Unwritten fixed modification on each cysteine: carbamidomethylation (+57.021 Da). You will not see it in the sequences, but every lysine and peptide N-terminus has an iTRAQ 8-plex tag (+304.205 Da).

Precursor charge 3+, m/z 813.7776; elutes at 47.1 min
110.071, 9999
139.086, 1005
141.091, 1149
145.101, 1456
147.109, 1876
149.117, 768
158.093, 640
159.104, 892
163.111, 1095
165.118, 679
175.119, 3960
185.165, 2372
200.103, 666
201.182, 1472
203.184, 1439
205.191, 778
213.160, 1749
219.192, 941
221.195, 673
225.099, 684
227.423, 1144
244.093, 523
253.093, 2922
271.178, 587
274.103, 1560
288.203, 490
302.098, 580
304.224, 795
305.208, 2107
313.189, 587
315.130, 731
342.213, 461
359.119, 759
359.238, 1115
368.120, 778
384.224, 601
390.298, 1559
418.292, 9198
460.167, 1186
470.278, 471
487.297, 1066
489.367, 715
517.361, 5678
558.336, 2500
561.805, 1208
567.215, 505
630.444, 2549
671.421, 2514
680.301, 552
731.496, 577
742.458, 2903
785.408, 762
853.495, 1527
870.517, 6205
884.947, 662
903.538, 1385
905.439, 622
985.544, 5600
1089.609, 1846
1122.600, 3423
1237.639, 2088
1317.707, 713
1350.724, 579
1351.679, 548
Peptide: IVITGDADIDHDQALAQAIR
Certainty: very strong, 99%
Molecular formula: C98[13C]7H175N30[15N]O35
Theoretical neutral mass: 2438.3072 Da
Precursor mass error: +1.5 ppm
Intensity explained: 81%
Precursor neutral mass: 2438.311 Da
Order not fixed by the main ion series: G5-D6, A7-D8
Labelled peaks:
- y(1) +R, 175.119
- y(2) +I, 288.203
- y(3) +A, 359.238
- y(4) +Q, 487.297
- y(5) +A, 558.336
- y(6) +L, 671.421
- y(7) +A, 742.458
- y(8) +Q, 870.517
- y(9) +D, 985.544
- y(10) +H, 1122.600
- y(10)^2, 561.805
- y(11) +D, 1237.639
- y(12) +I, 1350.724
- y(17)^2, 905.439
- b(1) +I, 418.292
- b(2) +V, 517.361
- b(3) +I, 630.444
- b(4) +T, 731.496
- b(6) +GD, 903.538
- b(8) +AD, 1089.609
- b(10) +ID, 1317.707
- b(12)^2 +HD, 785.408
- b(14)^2 +QA, 884.947
- y(1)-NH3, 158.093
- y(2)-NH3, 271.178
- y(3)-NH3, 342.213
- y(4)-NH3, 470.278
- y(8)-NH3, 853.495
- a(1), 390.298
- a(2), 489.367
- int(VI-CO), 185.165
- int(QA), 200.103
- int(VI), 213.160
- int(DH-CO), 225.099
- int(DQ), 244.093
- int(DH), 253.093
- int(TGD), 274.103
- int(DAD), 302.098
- int(QAL), 313.189
- int(DQA), 315.130
- int(GDAD), 359.119
- int(DHD), 368.120
- int(QALA), 384.224
- Imm-H, 110.071

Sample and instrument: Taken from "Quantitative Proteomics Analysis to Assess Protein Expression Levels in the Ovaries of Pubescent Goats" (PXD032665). Species of origin: Capra hircus. Sample conditions: strain: Anhui white goat; material: ovary; itraq mix: prepubertal and pubertal ovaries. Enzyme used for proteolysis: trypsin. The instrument used was Q Exactive HF.